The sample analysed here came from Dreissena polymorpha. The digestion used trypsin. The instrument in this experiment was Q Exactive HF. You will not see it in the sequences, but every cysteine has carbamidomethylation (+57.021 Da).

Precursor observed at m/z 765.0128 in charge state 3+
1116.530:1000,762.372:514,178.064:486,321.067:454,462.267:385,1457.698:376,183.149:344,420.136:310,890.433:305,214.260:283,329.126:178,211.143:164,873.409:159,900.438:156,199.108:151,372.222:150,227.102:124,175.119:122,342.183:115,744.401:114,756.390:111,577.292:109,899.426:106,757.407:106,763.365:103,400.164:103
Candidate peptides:
#1 CCVCQKPIMPEQGQDSTVR 0.99
Chemical formula: C91H153N29O32S4; Calculated mass: 2292.0119 Da; Mass error: +2.0 ppm; Explained intensity: 71%; Cleavages seen: 9 of 18; Protein match: LIM zinc-binding domain-containing protein (DPMN_157902, A0A9D4ELF1); Position in protein: 475-493; Organism: Dreissena polymorpha; Observed mass: 2292.017 Da
Assignments:
1116.530:1000 y10,762.372:514 y7,178.064:486 none,321.067:454 b2,462.267:385 y4,1457.698:376 y13,183.149:344 int. PI-CO,420.136:310 b3,890.433:305 y8,214.260:283 none,329.126:178 none,211.143:164 int. PI,873.409:159 y8-NH3,900.438:156 none,199.108:151 int. PE-CO,372.222:150 none,227.102:124 int. PE,175.119:122 y1,342.183:115 int. PIM,744.401:114 none,756.390:111 none,577.292:109 y5,899.426:106 none,757.407:106 none,763.365:103 none,400.164:103 none